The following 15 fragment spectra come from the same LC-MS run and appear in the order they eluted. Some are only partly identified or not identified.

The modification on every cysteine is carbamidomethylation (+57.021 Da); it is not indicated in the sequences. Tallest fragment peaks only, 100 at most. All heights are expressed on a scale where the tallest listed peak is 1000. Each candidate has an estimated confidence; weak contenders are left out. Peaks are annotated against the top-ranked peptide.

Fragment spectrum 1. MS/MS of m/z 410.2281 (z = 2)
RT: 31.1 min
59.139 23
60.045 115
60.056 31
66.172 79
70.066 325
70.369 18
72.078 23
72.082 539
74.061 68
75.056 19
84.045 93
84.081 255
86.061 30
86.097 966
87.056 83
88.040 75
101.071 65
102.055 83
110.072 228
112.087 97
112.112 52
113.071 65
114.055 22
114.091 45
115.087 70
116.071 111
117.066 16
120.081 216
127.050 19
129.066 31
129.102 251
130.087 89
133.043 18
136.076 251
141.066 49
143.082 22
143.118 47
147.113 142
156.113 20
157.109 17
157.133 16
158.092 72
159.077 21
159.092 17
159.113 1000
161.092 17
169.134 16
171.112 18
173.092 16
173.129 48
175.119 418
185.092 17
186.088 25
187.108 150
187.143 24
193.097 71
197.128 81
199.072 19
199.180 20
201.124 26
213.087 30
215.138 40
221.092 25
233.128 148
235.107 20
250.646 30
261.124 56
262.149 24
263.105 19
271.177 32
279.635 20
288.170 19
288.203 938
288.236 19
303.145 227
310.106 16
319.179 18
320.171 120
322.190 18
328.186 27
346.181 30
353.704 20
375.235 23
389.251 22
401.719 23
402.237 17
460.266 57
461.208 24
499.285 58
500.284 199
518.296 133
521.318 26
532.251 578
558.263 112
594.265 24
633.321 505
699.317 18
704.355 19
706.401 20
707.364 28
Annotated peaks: 74.061 a1, 86.097 Imm-L/I, 88.040 Imm-D, 112.087 Imm-R-NH3, 157.109 y1-H2O, 158.092 y1-NH3, 175.119 y1, 187.143 a2, 197.128 b2-H2O, 215.138 b2, 271.177 y2-NH3, 288.203 y2, 346.181 b3, 461.208 b4, 532.251 b5
Proposed sequence: TLMDALR
Conf.: long shot
Neutral mass: 818.442 Da

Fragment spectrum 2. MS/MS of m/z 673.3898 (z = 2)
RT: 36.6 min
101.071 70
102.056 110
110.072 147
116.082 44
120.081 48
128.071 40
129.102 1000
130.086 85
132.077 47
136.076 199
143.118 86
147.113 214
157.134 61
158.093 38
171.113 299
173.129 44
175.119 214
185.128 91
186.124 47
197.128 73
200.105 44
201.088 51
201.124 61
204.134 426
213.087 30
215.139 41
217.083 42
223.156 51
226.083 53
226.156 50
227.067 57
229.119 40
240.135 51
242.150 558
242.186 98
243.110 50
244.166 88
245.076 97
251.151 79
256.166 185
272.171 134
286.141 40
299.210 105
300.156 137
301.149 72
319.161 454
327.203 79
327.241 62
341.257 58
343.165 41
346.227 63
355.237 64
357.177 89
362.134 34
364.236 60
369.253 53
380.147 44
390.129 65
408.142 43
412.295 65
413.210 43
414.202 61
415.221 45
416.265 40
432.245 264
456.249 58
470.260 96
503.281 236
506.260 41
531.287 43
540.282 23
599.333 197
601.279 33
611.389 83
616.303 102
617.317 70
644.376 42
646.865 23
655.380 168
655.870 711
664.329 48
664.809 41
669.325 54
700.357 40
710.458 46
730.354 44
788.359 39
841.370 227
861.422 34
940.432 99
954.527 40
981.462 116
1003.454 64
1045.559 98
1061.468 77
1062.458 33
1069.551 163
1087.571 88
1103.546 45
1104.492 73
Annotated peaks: nothing assigned
Proposed sequence: no confident match
Neutral mass: 1344.765 Da

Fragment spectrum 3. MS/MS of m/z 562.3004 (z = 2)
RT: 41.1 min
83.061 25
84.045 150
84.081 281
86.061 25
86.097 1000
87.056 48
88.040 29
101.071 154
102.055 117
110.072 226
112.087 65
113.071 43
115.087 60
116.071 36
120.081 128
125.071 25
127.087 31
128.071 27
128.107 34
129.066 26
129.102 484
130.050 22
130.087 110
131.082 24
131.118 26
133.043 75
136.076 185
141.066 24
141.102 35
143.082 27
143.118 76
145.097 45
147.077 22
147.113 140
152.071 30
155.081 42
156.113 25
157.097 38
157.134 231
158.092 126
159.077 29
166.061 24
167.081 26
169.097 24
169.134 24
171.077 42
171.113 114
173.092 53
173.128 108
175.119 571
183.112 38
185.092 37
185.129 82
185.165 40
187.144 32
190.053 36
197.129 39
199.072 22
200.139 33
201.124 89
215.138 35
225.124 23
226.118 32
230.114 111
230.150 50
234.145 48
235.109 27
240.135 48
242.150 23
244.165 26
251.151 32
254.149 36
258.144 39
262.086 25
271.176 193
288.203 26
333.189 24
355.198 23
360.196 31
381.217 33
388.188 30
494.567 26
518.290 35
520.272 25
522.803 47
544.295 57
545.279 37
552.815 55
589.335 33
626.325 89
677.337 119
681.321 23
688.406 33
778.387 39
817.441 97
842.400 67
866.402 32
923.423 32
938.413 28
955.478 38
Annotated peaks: nothing assigned
Proposed sequence: unidentified
Neutral mass: 1122.586 Da

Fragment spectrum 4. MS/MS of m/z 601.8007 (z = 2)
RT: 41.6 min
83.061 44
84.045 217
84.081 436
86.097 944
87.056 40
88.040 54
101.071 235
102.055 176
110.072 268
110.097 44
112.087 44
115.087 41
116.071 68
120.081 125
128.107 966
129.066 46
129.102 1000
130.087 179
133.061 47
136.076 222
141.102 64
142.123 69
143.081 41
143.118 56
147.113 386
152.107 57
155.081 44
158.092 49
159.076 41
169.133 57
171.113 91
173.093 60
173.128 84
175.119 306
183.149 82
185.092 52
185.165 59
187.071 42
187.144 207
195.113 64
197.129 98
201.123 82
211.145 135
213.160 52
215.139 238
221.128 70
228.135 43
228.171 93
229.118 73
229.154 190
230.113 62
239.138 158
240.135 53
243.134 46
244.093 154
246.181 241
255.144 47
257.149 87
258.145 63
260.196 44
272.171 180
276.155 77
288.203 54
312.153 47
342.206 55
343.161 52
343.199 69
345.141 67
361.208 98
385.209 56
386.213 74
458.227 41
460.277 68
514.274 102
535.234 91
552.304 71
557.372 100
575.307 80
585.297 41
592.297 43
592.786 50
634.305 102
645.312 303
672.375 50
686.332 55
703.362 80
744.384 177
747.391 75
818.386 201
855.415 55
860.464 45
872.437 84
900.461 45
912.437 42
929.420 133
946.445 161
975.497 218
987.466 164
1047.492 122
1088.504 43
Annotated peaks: 84.045 Imm-E-H2O, 84.081 Imm-K-NH3, 86.097 Imm-L/I, 102.055 a1, 110.072 Imm-H, 129.102 y1-H2O, 130.087 y1-NH3, 147.113 y1, 215.139 a2, 228.171 y2-H2O, 229.154 y2-NH3, 243.134 b2, 246.181 y2, 312.153 b3-H2O, 592.297 prec-H2O(2+), 592.786 prec-NH3(2+), 855.415 y7-NH3, 872.437 y7
Proposed sequence: ELSIHSCEVK picked at isotope +1
Conf.: long shot
Could also be: QDTVELQNQK - long shot
Different peptides fit this precursor.
Neutral mass: 1201.587 Da (M+1 peak)

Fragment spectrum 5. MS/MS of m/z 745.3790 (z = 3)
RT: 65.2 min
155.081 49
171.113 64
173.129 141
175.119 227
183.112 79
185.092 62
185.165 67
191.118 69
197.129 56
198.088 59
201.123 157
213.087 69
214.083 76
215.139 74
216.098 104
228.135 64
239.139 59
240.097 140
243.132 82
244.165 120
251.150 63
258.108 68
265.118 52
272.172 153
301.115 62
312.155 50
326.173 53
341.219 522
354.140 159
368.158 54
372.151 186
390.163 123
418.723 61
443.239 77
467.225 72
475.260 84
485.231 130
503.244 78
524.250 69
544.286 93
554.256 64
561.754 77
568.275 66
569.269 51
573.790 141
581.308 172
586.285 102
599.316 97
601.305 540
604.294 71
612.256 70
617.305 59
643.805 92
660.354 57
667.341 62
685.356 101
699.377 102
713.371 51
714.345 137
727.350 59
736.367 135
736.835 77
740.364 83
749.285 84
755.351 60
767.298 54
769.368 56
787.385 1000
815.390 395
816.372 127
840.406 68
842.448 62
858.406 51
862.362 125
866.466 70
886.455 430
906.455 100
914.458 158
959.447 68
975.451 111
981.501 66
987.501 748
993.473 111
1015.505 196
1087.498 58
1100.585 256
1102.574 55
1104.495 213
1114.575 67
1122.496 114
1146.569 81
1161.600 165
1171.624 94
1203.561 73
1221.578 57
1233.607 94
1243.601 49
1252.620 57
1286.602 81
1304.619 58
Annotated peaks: 171.113 b2, 175.119 y1, 418.723 y8(2+), 475.260 y9(2+), 581.308 y11(2+), 699.377 y7, 755.351 b7-H2O, 1161.600 y11
Proposed sequence: LGCSLNQNSVPDIHGVEAPAR
Conf.: toss-up
Neutral mass: 2233.115 Da

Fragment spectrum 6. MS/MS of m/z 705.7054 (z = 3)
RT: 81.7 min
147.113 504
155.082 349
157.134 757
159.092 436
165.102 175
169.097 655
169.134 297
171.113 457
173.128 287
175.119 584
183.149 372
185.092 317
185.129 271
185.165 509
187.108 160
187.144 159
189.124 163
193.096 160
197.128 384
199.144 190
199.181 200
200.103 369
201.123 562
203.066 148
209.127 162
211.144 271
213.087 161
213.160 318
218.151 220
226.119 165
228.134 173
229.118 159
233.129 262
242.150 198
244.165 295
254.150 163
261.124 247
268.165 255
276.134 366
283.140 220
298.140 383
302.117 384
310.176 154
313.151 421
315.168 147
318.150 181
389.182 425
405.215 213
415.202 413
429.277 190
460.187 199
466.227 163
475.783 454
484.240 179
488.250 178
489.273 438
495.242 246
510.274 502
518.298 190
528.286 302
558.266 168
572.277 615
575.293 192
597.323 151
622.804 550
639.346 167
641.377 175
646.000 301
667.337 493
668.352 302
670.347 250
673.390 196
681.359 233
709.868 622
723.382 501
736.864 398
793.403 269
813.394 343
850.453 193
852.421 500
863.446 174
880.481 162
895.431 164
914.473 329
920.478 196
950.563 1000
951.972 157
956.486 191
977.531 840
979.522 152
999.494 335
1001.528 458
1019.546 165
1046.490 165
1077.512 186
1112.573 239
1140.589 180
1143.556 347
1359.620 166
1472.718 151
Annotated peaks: nothing assigned
Proposed sequence: not identified
Neutral mass: 2114.094 Da

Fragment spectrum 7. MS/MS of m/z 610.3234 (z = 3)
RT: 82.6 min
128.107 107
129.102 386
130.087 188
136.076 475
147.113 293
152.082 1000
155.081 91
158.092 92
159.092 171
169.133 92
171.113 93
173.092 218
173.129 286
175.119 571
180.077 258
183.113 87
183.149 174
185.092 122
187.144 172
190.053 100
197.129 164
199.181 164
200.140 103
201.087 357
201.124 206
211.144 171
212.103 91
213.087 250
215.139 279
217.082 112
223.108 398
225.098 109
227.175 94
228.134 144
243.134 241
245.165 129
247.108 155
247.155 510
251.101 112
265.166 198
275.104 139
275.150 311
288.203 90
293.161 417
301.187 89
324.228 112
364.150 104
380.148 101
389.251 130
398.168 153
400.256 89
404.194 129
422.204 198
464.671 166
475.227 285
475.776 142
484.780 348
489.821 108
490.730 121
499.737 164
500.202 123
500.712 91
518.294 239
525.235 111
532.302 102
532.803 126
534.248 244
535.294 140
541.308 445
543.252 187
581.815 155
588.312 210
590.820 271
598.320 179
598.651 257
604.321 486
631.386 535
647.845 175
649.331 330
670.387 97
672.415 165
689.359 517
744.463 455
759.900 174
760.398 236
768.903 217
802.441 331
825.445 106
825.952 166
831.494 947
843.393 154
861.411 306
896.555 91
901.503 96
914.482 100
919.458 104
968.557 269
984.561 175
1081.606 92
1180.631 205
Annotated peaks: 129.102 y1-H2O, 130.087 y1-NH3, 147.113 y1, 173.092 a2, 201.087 b2, 532.302 y10-H2O(2+), 532.803 y10-H2O(2+) 13C, 541.308 y10(2+), 604.321 prec-H2O(3+), 672.415 y6, 984.561 y9, 1081.606 y10
Proposed sequence: AEISEFAPPNTPVVMVK
Conf.: very likely
Precursor mass error: +2.3 ppm
Cleavages seen: 5 of 16
Organism: Homo sapiens
Neutral mass: 1827.948 Da

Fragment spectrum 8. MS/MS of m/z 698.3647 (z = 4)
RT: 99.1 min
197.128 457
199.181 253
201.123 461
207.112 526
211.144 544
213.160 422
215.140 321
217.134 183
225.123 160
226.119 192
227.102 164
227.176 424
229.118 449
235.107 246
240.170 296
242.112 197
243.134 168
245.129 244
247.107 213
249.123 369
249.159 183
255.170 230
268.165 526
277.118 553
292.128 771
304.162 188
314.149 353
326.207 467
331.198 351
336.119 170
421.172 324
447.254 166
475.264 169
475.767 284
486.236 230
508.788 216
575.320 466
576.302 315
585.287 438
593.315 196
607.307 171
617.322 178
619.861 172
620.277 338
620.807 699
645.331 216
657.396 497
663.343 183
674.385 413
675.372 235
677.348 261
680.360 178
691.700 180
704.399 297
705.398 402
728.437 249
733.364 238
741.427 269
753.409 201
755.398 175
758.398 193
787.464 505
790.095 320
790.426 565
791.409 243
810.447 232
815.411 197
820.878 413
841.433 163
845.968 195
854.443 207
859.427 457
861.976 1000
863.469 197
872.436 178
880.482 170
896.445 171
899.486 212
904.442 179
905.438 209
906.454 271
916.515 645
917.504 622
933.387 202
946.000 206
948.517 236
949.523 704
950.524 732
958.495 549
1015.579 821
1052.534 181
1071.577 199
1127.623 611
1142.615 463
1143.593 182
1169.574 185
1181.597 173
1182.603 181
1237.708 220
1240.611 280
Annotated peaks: nothing assigned
Proposed sequence: unidentified
Neutral mass: 2789.430 Da
Some peaks fit a peptide that may have been co-isolated: SGFEPASLKEEVGEEAIVELVENGKK (4+), giving 292.128 b3, 421.172 b4, 674.385 y6, 787.464 y7, 916.515 y8, 1015.579 y9

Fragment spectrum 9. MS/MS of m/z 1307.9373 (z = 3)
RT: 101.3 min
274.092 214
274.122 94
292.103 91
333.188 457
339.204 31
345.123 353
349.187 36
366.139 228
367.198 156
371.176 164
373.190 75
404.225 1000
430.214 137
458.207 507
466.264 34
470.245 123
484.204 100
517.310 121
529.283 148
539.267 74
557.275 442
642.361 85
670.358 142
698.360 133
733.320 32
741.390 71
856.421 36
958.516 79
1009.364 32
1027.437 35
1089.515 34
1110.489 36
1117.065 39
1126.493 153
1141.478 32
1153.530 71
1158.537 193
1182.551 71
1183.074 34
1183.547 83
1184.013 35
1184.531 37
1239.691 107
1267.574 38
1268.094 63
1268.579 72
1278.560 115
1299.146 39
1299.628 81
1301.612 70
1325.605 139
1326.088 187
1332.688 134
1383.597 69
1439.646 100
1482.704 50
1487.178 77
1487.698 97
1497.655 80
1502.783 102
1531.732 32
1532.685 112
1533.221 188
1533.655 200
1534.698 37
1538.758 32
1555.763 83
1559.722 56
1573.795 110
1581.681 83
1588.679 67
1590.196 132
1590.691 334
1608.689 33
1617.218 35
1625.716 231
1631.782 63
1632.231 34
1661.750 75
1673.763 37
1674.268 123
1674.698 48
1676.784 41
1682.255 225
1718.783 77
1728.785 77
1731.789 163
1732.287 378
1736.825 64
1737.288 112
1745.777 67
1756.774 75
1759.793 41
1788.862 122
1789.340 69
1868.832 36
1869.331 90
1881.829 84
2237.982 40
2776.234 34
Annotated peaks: nothing assigned
Proposed sequence: not identified
Neutral mass: 3920.790 Da

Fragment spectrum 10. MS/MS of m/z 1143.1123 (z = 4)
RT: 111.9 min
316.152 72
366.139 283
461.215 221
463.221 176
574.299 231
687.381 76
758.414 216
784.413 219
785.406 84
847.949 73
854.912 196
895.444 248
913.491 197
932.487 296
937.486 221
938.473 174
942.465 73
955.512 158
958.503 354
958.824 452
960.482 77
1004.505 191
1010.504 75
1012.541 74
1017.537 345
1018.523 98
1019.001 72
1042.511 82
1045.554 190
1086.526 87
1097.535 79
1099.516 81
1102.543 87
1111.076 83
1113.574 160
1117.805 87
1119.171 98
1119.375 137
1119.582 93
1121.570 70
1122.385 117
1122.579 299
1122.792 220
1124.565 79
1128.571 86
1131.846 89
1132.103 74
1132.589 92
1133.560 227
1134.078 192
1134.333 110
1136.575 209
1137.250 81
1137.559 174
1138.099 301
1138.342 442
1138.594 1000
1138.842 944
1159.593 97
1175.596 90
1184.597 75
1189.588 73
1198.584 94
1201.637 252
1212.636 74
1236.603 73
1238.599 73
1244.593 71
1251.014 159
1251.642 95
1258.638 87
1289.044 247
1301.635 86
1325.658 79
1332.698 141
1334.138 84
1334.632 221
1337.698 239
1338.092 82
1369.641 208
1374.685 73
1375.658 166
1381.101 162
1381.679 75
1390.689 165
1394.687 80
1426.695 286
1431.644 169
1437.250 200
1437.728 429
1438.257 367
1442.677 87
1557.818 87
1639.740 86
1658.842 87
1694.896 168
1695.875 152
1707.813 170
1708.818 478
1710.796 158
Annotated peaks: nothing assigned
Proposed sequence: not identified
Neutral mass: 4568.420 Da

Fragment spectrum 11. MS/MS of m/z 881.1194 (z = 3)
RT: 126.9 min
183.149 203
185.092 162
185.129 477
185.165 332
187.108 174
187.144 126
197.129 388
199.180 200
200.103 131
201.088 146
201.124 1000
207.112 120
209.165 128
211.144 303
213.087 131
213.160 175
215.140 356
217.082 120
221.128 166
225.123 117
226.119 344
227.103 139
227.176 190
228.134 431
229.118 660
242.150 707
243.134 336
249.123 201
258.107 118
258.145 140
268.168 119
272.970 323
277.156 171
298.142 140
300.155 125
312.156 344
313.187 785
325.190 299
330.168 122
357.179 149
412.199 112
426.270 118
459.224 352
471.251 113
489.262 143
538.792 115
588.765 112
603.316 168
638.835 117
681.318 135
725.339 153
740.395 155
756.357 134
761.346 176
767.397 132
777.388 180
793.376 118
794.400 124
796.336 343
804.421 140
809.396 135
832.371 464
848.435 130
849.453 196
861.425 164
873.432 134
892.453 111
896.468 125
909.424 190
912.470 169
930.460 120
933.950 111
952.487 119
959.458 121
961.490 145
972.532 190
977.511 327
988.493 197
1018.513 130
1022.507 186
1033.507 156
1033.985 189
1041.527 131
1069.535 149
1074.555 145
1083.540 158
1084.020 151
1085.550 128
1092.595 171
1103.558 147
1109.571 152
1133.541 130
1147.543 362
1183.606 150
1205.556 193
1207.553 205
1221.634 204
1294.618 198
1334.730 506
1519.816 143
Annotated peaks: 258.145 y2-NH3, 489.262 b12(2+), 538.792 b13(2+), 603.316 b14(2+), 638.835 b15(2+), 832.371 y6, 849.453 b10, 896.468 b20-H2O(2+), 959.458 y18-NH3(2+), 977.511 b12, 1109.571 y21(2+), 1147.543 y9, 1294.618 y10
Proposed sequence: GATGHLLGAAGAVEAAFTTLACYYQK
Conf.: toss-up
Neutral mass: 2640.336 Da

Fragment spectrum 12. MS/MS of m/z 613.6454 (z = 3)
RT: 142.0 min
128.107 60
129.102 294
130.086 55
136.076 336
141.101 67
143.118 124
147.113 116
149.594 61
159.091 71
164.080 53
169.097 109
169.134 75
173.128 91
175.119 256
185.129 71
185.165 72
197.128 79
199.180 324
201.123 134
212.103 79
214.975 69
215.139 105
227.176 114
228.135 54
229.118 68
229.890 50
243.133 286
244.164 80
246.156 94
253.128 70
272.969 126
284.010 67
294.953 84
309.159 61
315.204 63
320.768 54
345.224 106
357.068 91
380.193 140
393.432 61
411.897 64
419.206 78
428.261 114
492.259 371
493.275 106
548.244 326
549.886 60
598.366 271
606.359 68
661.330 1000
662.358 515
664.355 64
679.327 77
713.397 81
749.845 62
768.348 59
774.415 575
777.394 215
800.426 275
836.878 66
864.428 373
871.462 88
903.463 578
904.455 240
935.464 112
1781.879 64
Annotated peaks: nothing assigned
Proposed sequence: not identified
Neutral mass: 1837.914 Da
Some peaks fit a peptide that may have been co-isolated: RFDEILEASDGIM[Oxidation]VAR (3+), giving 175.119 y1, 246.156 y2, 345.224 y3, 419.206 b3, 492.259 y4, 548.244 b4, 661.330 b5, 774.415 b6, 777.394 y7, 864.428 y8, 903.463 b7, 935.464 y9

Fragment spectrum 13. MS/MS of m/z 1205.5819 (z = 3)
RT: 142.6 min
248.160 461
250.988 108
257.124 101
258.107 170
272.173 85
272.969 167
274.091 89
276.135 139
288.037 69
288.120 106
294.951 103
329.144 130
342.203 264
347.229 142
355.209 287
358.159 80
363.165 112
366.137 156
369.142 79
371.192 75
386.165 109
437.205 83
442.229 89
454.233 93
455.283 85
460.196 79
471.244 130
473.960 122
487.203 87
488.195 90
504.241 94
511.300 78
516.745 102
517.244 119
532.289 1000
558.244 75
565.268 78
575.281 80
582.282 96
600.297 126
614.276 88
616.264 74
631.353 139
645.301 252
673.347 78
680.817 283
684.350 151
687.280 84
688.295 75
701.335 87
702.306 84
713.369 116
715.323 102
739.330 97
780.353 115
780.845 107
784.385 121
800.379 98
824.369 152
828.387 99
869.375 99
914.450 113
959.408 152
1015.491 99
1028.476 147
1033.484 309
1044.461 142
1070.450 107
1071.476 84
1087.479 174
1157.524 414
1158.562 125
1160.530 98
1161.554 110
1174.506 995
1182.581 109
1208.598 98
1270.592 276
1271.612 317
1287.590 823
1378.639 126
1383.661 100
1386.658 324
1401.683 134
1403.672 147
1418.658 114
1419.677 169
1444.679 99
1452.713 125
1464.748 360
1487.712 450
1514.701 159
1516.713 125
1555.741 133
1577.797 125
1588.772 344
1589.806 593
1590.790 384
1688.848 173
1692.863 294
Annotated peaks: nothing assigned
Proposed sequence: unknown
Neutral mass: 3613.724 Da

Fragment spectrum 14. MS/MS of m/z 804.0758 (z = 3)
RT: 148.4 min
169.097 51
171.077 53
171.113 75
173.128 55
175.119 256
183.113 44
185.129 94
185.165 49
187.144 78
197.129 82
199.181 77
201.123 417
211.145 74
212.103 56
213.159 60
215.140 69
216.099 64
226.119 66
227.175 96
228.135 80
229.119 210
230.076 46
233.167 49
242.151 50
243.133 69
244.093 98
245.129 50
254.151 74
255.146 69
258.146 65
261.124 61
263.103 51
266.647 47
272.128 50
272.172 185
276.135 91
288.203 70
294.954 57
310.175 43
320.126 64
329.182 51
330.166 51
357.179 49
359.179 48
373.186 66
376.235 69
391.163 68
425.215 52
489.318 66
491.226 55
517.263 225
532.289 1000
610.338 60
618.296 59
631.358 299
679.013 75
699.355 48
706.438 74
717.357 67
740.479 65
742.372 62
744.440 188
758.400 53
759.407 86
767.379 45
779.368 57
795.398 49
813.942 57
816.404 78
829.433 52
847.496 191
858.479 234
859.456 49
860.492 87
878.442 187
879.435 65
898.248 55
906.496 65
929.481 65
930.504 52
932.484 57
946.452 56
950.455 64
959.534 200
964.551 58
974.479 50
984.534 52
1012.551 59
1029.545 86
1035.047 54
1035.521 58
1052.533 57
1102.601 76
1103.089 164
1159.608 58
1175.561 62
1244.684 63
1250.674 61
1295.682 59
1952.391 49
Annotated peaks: nothing assigned
Proposed sequence: no confident match
Neutral mass: 2409.206 Da

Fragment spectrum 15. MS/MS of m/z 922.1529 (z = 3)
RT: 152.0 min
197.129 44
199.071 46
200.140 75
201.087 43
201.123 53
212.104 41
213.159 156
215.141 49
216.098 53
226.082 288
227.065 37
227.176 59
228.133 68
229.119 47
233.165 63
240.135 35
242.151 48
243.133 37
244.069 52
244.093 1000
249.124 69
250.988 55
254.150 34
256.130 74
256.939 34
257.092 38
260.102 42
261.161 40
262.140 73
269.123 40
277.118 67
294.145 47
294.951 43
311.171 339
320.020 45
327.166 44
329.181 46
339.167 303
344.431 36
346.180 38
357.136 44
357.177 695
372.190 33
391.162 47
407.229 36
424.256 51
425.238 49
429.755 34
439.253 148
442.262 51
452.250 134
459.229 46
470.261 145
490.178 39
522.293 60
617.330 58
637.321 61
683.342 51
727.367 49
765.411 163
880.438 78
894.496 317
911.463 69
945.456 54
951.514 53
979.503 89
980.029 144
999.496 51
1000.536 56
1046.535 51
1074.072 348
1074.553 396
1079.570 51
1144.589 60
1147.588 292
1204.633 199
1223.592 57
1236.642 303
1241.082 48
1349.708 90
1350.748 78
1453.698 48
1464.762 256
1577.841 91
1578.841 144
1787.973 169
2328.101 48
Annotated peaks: nothing assigned
Proposed sequence: no reliable match
Neutral mass: 2763.437 Da

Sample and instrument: The sample analysed here came from Homo sapiens. Enzymatic digestion was performed using trypsin. Instrument and fragmentation method: Q Exactive Plus, HCD.